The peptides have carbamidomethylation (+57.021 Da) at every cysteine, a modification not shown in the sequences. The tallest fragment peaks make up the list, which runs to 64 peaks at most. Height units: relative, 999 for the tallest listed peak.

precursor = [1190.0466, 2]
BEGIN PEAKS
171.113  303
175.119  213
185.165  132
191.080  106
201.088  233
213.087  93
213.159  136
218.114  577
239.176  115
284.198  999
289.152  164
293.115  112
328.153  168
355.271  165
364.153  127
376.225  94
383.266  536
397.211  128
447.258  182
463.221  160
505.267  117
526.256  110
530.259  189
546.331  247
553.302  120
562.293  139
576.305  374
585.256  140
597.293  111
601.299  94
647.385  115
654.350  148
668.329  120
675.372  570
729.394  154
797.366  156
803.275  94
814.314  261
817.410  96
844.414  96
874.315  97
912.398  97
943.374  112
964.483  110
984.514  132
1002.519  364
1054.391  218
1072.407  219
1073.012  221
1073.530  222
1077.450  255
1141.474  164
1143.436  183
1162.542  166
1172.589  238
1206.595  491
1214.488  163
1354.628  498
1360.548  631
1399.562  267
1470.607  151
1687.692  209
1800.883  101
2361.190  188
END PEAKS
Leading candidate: AYPDLNEASAFDQIDKAPEER
Est. probability: 75%
Measured neutral mass: 2378.079 Da
Interpreted peaks: 175.119 (y1) | 530.259 (y4) | 601.299 (y5) | 729.394 (y6) | 844.414 (y7) | 1073.012 (y19++)

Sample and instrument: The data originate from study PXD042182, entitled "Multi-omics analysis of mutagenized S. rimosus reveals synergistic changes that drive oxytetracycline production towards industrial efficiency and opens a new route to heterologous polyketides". Species: Streptomyces rimosus subsp. rimosus. Recorded for this sample: material: cells. Enzyme: trypsin. Measured on Q Exactive HF. Fragment m/z values are singly charged equivalents where a charge could be assigned, and as recorded otherwise.